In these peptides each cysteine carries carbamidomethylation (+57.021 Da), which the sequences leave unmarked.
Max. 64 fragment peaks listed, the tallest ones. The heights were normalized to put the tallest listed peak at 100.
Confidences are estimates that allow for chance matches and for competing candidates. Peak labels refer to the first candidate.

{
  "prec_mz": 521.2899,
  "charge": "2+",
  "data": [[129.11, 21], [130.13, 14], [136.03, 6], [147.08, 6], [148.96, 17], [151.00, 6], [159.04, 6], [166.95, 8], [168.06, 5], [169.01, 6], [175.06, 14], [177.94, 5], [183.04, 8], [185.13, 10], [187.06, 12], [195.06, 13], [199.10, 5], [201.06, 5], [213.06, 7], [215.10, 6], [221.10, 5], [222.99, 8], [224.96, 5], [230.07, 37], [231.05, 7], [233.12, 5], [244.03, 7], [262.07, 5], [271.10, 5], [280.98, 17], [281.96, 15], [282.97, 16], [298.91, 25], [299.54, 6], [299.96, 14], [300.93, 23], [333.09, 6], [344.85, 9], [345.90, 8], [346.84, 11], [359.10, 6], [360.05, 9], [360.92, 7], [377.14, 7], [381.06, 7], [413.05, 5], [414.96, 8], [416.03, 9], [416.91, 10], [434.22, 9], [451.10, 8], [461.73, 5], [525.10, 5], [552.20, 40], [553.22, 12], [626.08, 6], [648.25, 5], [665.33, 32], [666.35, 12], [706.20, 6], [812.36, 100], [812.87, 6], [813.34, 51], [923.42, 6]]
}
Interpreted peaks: {"136.03": "Imm-Y", "175.06": "y1", "213.06": "b2-NH3", "230.07": "b2", "271.10": "y2-NH3", "359.10": "b3-H2O", "360.05": "b3-NH3", "377.14": "b3", "434.22": "y3-NH3", "451.10": "y3", "552.20": "y4", "553.22": "y4+i", "648.25": "y5-NH3", "665.33": "y5", "666.35": "y5+i", "812.36": "y6", "923.42": "y7-NH3"}
Peptide: TQFITYIR (0.99)
Chemical formula: C49H76N12O13 | Precursor mass error: -0.2 ppm | Explained intensity: 40% | Protein match: TauD/TfdA-like domain-containing protein (Tery_3125, Q10ZR7) | Position in protein: 116-123 | Precursor neutral mass: 1040.565 Da | Stretches of unproven order: T1-Q2, Y6-I7

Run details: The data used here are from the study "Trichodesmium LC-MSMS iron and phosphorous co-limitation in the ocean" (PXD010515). Taxonomy: Trichodesmium erythraeum IMS101. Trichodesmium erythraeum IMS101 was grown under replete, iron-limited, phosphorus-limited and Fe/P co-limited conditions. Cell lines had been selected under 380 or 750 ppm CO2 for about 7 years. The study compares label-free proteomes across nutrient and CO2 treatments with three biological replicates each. Recorded for this sample: strain: IMS101. Proteolytic enzyme: trypsin. The data come from Orbitrap Fusion. MS2 resolution: low (0.5 m/z tolerance).